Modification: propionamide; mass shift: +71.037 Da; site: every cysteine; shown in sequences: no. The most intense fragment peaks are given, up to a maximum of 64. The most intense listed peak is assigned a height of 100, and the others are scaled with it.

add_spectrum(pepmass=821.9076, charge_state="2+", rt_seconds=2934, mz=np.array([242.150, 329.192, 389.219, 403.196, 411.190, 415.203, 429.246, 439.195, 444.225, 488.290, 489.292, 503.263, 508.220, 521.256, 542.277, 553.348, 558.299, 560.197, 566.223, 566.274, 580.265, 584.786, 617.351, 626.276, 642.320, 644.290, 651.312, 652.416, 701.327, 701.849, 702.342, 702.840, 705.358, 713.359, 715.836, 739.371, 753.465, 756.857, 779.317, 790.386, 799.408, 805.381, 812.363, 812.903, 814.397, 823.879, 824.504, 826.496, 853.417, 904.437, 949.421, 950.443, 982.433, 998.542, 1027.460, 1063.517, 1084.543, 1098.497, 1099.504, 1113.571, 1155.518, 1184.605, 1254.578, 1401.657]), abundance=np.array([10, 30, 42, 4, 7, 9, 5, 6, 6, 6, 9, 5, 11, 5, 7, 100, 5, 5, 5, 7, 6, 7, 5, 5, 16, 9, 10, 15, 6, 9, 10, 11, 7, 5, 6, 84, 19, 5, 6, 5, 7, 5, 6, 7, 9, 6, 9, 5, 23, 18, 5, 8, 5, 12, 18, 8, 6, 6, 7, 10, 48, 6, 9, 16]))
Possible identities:
  IQFVGACNPPTDPGR (prob. 99%)
Modifications: only the fixed ones
Molecular formula: C71H111N21O22S
Precursor mass error: +4.5 ppm
Share of listed intensity explained: 46%
Bonds covered: 10 of 14
Protein's organism: Homo sapiens
Measured neutral mass: 1641.801 Da
Assignments: 242.150 -> b2; 329.192 -> y3; 389.219 -> b3; 444.225 -> y4; 488.290 -> b4; 642.320 -> y6; 701.327 -> y13^2; 739.371 -> y7; 756.857 -> y14-NH3^2; 790.386 -> b7; 812.903 -> p-H2O^2; 853.417 -> y8; 904.437 -> b8; 1027.460 -> y9; 1098.497 -> y10; 1099.504 -> y10 iso1; 1155.518 -> y11; 1254.578 -> y12; 1401.657 -> y13

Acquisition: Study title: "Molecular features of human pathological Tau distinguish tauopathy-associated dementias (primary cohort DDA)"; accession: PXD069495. Taxonomy: Homo sapiens. Experimental condition: material: cerebral cortex; clinical group: Alzheimer disease; extract: sarkosyl-insoluble fraction. Peptides were generated by digestion with trypsin. Instrument | timsTOF Pro.